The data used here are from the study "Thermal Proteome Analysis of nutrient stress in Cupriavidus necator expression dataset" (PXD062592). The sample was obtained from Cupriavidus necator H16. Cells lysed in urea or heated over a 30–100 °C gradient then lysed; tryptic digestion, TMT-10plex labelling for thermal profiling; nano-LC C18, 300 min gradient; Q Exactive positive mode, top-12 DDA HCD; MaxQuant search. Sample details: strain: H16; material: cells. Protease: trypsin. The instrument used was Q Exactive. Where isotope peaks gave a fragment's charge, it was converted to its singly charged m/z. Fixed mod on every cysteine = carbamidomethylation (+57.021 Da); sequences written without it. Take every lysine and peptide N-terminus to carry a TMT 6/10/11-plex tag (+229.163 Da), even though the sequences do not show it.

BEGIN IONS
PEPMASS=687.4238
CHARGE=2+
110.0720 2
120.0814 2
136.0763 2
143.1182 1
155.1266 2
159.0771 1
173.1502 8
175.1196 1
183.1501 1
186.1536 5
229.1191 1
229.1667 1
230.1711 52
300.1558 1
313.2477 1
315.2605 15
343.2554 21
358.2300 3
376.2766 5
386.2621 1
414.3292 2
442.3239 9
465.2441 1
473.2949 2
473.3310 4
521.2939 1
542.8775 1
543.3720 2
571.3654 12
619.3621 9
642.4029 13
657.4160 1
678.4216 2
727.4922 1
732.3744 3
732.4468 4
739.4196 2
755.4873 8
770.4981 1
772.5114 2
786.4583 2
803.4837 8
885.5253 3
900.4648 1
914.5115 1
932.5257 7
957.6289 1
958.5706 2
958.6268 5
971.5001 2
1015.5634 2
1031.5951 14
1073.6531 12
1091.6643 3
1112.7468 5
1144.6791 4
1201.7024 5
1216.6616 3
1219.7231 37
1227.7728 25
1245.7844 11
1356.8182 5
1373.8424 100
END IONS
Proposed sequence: IVEAIKDQ, 99%
Formula: C56[13C]8H110N12[15N]2O18
Mass error: -0.1 ppm
Share of listed intensity explained: 68%
Bonds covered: 7 of 7
Protein match: ABC-type transporter, periplasmic component: PAAT family (H16_A0472, Q0KEE9)
Protein positions: 70-77
Termini: one end was not made by the enzyme
Order not shown by the fragments: none
Interpreted peaks: [(230.17, "whole tag"), (300.16, "int VEA"), (315.26, "a1"), (343.26, "b1"), (414.33, "a2"), (442.32, "b2"), (543.37, "a3"), (571.37, "b3"), (619.36, "y3"), (642.40, "b4"), (657.42, "int AIKD"), (678.42, "precursor-H2O++"), (727.49, "a5"), (732.45, "y4"), (755.49, "b5"), (786.46, "y5-NH3"), (803.48, "y5"), (914.51, "y6-H2O"), (932.53, "y6"), (1031.60, "y7"), (1112.75, "b6"), (1227.77, "b7"), (1373.84, "precursor")]